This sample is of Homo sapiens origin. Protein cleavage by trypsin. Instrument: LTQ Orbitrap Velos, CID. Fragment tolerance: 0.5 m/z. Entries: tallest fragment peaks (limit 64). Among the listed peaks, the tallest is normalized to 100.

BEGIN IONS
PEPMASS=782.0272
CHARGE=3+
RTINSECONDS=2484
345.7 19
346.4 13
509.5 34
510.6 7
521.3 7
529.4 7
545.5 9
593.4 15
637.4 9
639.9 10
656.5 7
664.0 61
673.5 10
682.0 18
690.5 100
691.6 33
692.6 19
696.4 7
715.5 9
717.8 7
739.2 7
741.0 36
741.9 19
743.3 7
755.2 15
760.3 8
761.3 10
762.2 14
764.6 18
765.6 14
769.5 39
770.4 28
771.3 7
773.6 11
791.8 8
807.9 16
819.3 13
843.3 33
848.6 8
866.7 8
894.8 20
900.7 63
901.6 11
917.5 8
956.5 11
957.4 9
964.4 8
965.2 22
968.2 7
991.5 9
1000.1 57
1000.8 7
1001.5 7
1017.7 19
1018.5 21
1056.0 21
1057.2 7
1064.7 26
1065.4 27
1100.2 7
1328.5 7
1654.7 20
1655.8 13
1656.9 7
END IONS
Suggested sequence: SEEAQDM[+15.9949]GPGPPDPTEPPLHVK
Match confidence: almost certain
Mass error: -3.9 ppm
Bonds covered: 11 of 21
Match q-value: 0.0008
Source protein: Krueppel-like factor 1 (KLF1, Q13351)
Location: 33-54
Organism: Homo sapiens
Interpreted peaks: y6^2 at 345.7, y9^2 at 509.5, b5 at 545.5, y5 at 593.4, y12^2 at 664.0, y6-NH3 at 673.5, y6 at 690.5, y6 isotope at 691.6, y14^2 at 741.0, y15^2 at 769.5, y16^2 at 843.3, y17^2 at 900.7, y18^2 at 964.4, y19^2 at 1000.1, b10-NH3 at 1001.5, y9 at 1017.7, b10 at 1018.5, y20^2 at 1064.7, b16 at 1654.7, b16 isotope at 1655.8